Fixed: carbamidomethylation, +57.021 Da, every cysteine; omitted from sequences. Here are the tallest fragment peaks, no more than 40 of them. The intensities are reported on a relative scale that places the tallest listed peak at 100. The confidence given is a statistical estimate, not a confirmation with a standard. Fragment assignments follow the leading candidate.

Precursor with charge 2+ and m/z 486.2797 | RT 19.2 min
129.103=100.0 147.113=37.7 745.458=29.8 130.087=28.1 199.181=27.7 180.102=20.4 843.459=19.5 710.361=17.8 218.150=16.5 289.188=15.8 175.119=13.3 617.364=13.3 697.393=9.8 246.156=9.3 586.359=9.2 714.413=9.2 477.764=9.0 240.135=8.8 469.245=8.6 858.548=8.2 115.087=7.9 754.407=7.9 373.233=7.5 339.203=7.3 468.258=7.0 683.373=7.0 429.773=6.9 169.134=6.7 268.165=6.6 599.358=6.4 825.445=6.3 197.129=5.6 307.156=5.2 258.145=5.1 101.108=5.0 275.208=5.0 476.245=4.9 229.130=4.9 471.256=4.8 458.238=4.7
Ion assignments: 101.108: a1, 129.103: y1-H2O, 130.087: y1-NH3, 147.113: y1, 218.150: y2, 240.135: b2-H2O, 258.145: b2, 268.165: internal PVA, 289.188: y3, 339.203: internal PVAA, 469.245: b4-H2O, 477.764: precursor-NH3++, 586.359: y6, 683.373: b6, 697.393: y7-NH3, 714.413: y7, 754.407: b7, 825.445: b8, 843.459: y8
Peptide call: KEQTPVAAK
Probability: 0.99
Runners-up: none
Modified residues: none
Chemical formula: C42H74N12O14
Monoisotopic mass: 970.5447 Da
Mass error: +0.1 ppm
Share of listed intensity explained: 59%
Cleavages seen: 6 of 8

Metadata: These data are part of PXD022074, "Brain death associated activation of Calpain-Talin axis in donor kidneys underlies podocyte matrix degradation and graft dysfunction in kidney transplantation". Source species: Homo sapiens. Sample conditions: run type: fraction series; material: kidney cortex biopsy, pooled; fraction: gel slice 19. Proteins were subjected to digestion with trypsin. Spectra were acquired on Q Exactive HF.